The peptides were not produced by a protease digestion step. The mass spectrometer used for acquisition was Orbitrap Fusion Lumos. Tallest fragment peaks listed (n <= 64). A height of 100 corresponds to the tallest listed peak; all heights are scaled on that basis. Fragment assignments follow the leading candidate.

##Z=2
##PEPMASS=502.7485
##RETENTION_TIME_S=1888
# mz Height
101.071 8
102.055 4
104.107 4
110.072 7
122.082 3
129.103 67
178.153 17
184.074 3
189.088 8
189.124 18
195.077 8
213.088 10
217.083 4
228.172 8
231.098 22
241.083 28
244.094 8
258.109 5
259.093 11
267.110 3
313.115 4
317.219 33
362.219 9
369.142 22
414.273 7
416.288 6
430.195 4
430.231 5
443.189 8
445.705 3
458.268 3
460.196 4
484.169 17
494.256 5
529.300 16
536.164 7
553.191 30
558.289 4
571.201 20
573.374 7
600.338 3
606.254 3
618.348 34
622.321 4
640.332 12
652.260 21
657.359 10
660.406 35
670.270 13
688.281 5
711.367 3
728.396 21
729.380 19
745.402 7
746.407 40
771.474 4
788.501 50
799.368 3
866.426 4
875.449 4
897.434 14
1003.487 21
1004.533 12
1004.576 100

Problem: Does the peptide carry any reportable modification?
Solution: No modification to report.

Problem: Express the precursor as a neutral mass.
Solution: A neutral mass of 1003.482 Da follows from (m/z − 1.00728) × 2.

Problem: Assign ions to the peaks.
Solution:
- y2 +VA, 189.12
- y3 +K, 317.22
- y4 +V, 416.29
- y6 +DS, 618.35
- y7 +Q, 746.41
- y8 +E, 875.45
- b2 +EE, 259.09
- b6, 688.28
- y6-H2O, 600.34
- y7-H2O, 728.40
- y7-NH3, 729.38
- b2-H2O, 241.08
- b3-H2O, 369.14
- b4-H2O, 484.17
- b5-H2O, 571.20
- b6-H2O, 670.27
- b8-H2O, 897.43
- a1, 102.06
- a2, 231.10
- int. SVKV, 414.27
- int. QDSV, 430.20
- int. DSVK, 430.23
- imm Q, 101.07

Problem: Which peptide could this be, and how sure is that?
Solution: EEQDSVKVA
Conf.: 0.99
Not ruled out: nothing close

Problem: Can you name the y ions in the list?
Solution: y2, y3, y4, y6, y7 and y8.

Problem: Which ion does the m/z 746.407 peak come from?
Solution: m/z 746.407 is y7: the last 7 residues (QDSVKVA), charge 1+.

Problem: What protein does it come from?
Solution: Putative lipid scramblase CLPTM1 (CLPTM1, O96005), residues 340 to 348.